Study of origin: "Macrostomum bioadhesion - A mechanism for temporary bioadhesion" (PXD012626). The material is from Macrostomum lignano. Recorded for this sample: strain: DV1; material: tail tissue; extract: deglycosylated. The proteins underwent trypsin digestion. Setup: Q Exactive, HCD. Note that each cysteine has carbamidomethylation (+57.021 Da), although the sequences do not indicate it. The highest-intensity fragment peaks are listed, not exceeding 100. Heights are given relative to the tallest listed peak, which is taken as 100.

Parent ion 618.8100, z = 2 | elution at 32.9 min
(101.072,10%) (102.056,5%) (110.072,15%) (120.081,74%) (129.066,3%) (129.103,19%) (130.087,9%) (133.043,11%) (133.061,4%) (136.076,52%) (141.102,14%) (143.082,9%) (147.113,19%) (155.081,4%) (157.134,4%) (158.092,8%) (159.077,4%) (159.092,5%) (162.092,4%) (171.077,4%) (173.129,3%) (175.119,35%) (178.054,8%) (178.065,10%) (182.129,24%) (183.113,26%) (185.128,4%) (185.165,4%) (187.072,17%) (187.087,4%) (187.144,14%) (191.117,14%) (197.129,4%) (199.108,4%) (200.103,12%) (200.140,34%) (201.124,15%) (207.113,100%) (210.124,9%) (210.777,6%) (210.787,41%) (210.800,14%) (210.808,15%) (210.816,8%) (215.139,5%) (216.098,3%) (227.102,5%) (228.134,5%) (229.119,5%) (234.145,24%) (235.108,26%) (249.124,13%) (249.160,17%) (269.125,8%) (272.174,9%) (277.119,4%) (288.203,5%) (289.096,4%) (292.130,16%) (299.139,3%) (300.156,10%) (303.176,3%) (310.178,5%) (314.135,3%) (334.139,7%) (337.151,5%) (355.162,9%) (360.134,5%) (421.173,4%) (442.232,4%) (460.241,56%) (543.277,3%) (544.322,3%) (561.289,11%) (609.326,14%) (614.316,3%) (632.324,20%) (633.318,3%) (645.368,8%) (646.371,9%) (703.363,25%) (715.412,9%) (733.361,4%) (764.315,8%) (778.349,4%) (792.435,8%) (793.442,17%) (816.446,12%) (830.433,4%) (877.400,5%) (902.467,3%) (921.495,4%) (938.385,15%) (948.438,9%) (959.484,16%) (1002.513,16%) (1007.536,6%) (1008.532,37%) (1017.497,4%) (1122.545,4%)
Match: SFGELAATPESK
Confidence: 99%
Close rivals: none
Chemical formula: C54H85N13O20; Neutral mass: 1235.605 Da
Ion assignments: 147.113 [y1 +K], 234.145 [y2 +S], 460.241 [y4 +PE], 561.289 [y5 +T], 632.324 [y6 +A], 703.363 [y7 +A], 816.446 [y8 +L], 1002.513 [y10 +GE], 235.108 [b2 +SF], 292.130 [b3 +G], 421.173 [b4 +E], 129.103 [y1-H2O], 130.087 [y1-NH3], 442.232 [y4-H2O], 543.277 [y5-H2O], 614.316 [y6-H2O], 207.113 [a2], 300.156 [int. GEL], 314.135 [int. PES], 334.139 [int. FGE], 102.056 [imm(E)], 120.081 [imm(F)]